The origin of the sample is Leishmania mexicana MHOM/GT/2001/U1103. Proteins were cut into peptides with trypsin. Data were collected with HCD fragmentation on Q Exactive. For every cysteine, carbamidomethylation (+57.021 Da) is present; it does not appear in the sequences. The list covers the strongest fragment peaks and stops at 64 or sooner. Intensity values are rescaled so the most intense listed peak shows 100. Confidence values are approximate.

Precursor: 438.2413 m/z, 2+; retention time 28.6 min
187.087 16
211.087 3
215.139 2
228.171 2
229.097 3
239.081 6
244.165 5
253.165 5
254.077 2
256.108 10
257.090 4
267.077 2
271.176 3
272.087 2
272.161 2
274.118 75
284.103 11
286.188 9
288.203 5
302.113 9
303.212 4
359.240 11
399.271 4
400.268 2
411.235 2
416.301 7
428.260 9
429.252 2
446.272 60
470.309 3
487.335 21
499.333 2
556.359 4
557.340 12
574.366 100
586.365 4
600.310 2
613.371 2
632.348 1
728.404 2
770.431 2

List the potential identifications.
DWSALRK [near certain, 98%]

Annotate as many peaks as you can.
y5 = 574.366 | a2 = 274.118 | y4 = 487.335 | y5-NH3 = 557.340 | b2-H2O = 284.103 | internal SALR = 428.260 | b2 = 302.113 | y2-NH3 = 286.188 | y3 = 416.301 | y3-NH3 = 399.271 | y2 = 303.212 | y5-H2O = 556.359 | y4-NH3 = 470.309 | internal SAL = 272.161

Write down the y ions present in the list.
y2, y3, y4 and y5.